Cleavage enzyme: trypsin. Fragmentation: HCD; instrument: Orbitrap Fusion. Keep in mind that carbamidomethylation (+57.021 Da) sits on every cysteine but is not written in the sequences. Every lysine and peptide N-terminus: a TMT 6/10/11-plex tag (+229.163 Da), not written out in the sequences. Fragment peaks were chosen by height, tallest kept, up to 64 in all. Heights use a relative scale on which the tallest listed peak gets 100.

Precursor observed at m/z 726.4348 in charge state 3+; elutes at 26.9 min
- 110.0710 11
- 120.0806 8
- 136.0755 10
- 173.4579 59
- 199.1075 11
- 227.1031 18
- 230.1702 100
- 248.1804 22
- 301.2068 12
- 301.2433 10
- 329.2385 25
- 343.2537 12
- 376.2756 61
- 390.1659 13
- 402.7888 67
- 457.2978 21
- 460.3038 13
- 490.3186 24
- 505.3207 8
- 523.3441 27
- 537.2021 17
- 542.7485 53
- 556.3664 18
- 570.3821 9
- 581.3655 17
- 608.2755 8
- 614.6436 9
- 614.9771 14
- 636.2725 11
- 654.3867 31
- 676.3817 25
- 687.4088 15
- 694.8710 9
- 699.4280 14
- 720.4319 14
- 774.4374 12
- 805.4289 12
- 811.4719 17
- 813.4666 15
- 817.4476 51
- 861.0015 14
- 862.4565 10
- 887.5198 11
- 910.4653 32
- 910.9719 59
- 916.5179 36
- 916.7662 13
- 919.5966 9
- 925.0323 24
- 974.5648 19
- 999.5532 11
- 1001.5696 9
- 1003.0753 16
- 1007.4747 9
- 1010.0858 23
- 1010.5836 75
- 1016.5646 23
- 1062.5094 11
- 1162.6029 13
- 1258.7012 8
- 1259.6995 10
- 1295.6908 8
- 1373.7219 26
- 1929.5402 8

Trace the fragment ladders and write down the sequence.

Precursor (3+) at m/z 726.4348: neutral mass 2176.283 Da.

We read the b series from the N-terminus, starting from a proton (1.007):
b1 329.2385: +328.2312 = V with the terminal +229.16
b2 457.2978: +128.0593 = Q
b3 556.3664: +99.0686 = V
b4 687.4088: +131.0424 = M
b5 774.4374: +87.0286 = S
b6 887.5198: +113.0824 = L/I
b7 1016.5646: +129.0448 = E
b9 1258.7012: +242.1366 = maybe E + L/I; order not shown
b10 1373.7219: +115.0207 = D
Between the last b ion and the whole peptide (MH+ - H2O): 785.56 = a gap of unknown composition

What the steps support is VQVMSLE<gap 242.1366>D<gap 785.56>; they leave the rest open. L is written for L/I.

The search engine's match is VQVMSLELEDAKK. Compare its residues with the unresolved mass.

The gap of 242.1366 is LE, calculated 242.127.
The gap of 785.56 is AK[TMT6plex]K[TMT6plex], calculated 785.553.
Whole peptide: calculated 2176.275 Da, measured 2176.283.

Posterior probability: 0.99
Peak identities:
230.17	intact tag
301.24	a_1
329.24	b_1
376.28	y_1
402.79	y_3^2
457.30	b_2
460.30	y_4^2
556.37	b_3
581.37	y_6^2
687.41	b_4
720.43	prec-H2O^3
774.44	b_5
811.47	y_10^2
861.00	y_11^2
887.52	b_6
916.52	y_12-NH3^2
919.60	y_4
925.03	y_12^2
1016.56	b_7
1258.70	b_9
1259.70	b_9 isotope
1373.72	b_10